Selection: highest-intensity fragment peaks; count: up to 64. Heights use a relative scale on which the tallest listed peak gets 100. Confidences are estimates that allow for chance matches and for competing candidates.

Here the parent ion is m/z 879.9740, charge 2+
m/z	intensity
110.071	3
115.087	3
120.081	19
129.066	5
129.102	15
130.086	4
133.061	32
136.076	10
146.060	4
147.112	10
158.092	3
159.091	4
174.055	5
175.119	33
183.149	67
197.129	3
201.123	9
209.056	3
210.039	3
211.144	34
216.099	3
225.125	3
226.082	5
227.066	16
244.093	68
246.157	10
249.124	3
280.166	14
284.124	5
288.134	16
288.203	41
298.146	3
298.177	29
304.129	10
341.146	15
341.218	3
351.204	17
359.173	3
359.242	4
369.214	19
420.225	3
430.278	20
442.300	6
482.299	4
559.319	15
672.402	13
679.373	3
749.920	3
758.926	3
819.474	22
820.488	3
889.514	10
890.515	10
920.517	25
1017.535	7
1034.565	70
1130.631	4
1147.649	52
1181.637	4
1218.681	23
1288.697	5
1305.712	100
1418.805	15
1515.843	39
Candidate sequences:
1. DQPLSALNTFIEALAR (99%)
Formula: C78H127N21O25 | Theoretical neutral mass: 1757.9312 Da | Share of listed intensity explained: 76% | Measured neutral mass: 1757.933 Da | Residues the ladder does not order: D1-Q2
Ions assigned:
| m/z | ion |
|---|---|
| 1305.712 | y12 |
| 1034.565 | y9 |
| 244.093 | b2 |
| 183.149 | int(PL-CO) |
| 1147.649 | y10 |
| 1515.843 | y14 |
| 211.144 | int(PL) |
| 175.119 | y1 |
| 298.177 | int(PLS) |
| 920.517 | y8 |
| 1218.681 | y11 |
| 819.474 | y7 |
| 430.278 | y4 |
| 369.214 | int(PLSA) |
| 120.081 | imm. F |
| 227.066 | b2-NH3 |
| 1418.805 | y13 |
| 559.319 | y5 |
| 341.146 | b3 |
| 280.166 | int(PLS-H2O) |
| 672.402 | y6 |
| 246.157 | y2 |
| 201.123 | int(LS) |
| 1017.535 | y9-NH3 |
| 226.082 | b2-H2O |
| 1288.697 | y12-NH3 |
| 359.242 | y3 |
| 1130.631 | y10-NH3 |
| 482.299 | int(PLSAL) |
| 749.920 | y14-NH3++ |
| 158.092 | y1-NH3 |
| 249.124 | int(TF) |
| 216.099 | a2 |

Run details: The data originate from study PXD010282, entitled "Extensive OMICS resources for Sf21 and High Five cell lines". Species in the dataset: Spodoptera frugiperda and Trichoplusia ni. Recorded for this sample: strain: Sf21; material: cells; extract: tryptic peptides, high pH reversed-phase prefractionated; method: MaxQuant Andromeda peak list, HCD FTMS. The proteins had been digested by trypsin. Charge deconvolution was applied to those fragments whose charge was readable.